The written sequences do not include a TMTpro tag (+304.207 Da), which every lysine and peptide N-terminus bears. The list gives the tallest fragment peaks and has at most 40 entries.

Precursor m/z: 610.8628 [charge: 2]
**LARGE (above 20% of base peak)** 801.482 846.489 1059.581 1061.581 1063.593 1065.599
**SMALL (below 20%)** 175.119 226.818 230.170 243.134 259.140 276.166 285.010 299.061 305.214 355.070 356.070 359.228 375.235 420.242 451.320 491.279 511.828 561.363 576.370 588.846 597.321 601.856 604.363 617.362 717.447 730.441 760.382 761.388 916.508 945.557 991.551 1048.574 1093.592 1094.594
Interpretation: DALLEVTR 99%
Formula: C47[13C]7H94N12[15N]2O17; Calculated mass: 1219.7097 Da; Error: +1.1 ppm; Cleavages seen: 7 of 7; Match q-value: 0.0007; Neutral mass: 1219.711 Da
Labelled peaks:
175.119 y1
276.166 y2
375.235 y3
617.362 y5
730.441 y6
801.482 y7
420.242 b1
491.279 b2
604.363 b3
717.447 b4
846.489 b5
945.557 b6
259.140 y2-NH3
576.370 a3
601.856 prec-H2O++
305.214 whole tag

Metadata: The digest was prepared with trypsin. Measurements were performed with Orbitrap Fusion Lumos as the instrument.